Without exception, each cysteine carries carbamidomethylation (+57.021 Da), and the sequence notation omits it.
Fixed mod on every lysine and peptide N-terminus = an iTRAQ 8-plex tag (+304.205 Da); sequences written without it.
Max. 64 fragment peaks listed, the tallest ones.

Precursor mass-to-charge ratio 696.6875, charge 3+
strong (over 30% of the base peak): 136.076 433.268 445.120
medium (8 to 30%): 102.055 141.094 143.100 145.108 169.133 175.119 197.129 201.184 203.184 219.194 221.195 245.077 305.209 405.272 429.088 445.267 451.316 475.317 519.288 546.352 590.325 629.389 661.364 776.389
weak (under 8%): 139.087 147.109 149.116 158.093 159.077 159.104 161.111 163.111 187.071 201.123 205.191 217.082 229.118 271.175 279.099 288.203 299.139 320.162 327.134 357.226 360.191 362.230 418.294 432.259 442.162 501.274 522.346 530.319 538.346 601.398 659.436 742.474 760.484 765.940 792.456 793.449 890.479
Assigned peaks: 175.119 [y1], 288.203 [y2], 432.259 [y4], 519.288 [y5], 590.325 [y6], 661.364 [y7], 776.389 [y8], 433.268 [b1], 530.319 [b2], 629.389 [b3], 792.456 [b4], 158.093 [y1-17], 271.175 [y2-17], 357.226 [y3-18], 501.274 [y5-18], 405.272 [a1], 601.398 [a3], 360.191 [int. PVY], 442.162 [int. YYD], 102.055 [Imm-E], 136.076 [Imm-Y], 305.209 [intact tag], 793.449 [b4 iso1]
Matches:
1) QPVYYDELDAASGSLR	0.99
Mods: only the fixed ones | Molecular formula: C85[13C]7H142N23[15N]O31 | Precursor mass error: -3.4 ppm | Bond coverage: 11 of 15 | Protein match: Pleckstrin homology domain containing A6 (Plekha6, A0A8I6AI30) | Position in protein: 428-443 | Measured neutral mass: 2087.041 Da

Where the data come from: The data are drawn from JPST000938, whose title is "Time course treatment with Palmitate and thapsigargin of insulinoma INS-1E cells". Sample species: Rattus rattus. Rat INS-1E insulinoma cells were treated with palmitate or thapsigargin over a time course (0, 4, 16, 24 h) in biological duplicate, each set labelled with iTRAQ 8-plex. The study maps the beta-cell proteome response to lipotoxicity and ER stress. The sample: material: INS-1E insulinoma cells; strain: INS-1E. Cleavage enzyme: trypsin. These are HCD spectra acquired on LTQ Orbitrap Velos.